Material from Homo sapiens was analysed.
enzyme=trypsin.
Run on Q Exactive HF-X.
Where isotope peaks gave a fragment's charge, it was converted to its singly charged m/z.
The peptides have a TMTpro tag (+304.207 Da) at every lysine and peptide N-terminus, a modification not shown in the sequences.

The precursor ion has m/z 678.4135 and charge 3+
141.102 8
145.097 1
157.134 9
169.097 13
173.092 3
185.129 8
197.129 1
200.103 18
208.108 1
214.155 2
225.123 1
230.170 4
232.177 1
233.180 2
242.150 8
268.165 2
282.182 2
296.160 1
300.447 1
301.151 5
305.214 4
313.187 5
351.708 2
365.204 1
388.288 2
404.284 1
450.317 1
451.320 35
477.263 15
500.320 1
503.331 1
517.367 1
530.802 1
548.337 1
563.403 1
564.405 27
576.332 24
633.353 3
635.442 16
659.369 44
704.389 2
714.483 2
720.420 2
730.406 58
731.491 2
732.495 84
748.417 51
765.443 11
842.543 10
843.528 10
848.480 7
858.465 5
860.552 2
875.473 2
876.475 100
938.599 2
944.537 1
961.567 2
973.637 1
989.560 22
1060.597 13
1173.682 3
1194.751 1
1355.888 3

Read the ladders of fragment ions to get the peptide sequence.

Neutral mass 2032.219 Da (precursor m/z 678.4135, 3+).

y series, read from the C-terminus, starting from water plus a proton (19.018):
y1 451.320: +432.302 = K(+304.21)
y2 564.405: +113.085 = L/I
y3 635.442: +71.037 = A
y4 732.495: +97.053 = P
y5 860.552: +128.057 = Q
y6 973.637: +113.085 = L/I
Intact peptide (MH+) less the final y ion: 1059.59 = residues not identified by this step

b series, read from the N-terminus, starting from a proton (1.007):
b2 477.263: +476.256 = a gap (could be D + G, after taking off the terminal +304.21, in either order)
b3 576.332: +99.069 = V
b5 748.417: +172.085 = a gap (could be A + T, in either order)
b6 876.475: +128.058 = Q
b7 989.560: +113.085 = L/I
b8 1060.597: +71.037 = A
b9 1173.682: +113.085 = L/I

Sequence with mass gaps: [gap 476.256]V[gap 172.085]QLALQPALK. Mass does not tell L from I, so L stands for either.

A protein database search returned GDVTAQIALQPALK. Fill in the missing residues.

476.256: (+304.21)-GD, 476.256 by calculation
172.085: TA, 172.085 by calculation
Peptide mass: 2032.218 Da (calculated).

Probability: 99%
Assignments:
ion	m/z
y1	451.320
y2	564.405
y3	635.442
y4	732.495
y5	860.552
y6	973.637
b2	477.263
b3	576.332
b5	748.417
b6	876.475
b7	989.560
b8	1060.597
b9	1173.682
y4-H2O	714.483
y5-NH3	843.528
b4-H2O	659.369
b5-H2O	730.406
b6-H2O	858.465
a3	548.337
a5	720.420
a6	848.480
a7	961.567
internal PA-CO	141.102
internal TA-CO	145.097
internal IA-CO	157.134
internal PA	169.097
internal TA	173.092
internal IA	185.129
internal AQ	200.103
internal QI-CO	214.155
internal QI	242.150
internal PAL	282.182
internal TAQ	301.151
internal AQI	313.187
intact tag	305.214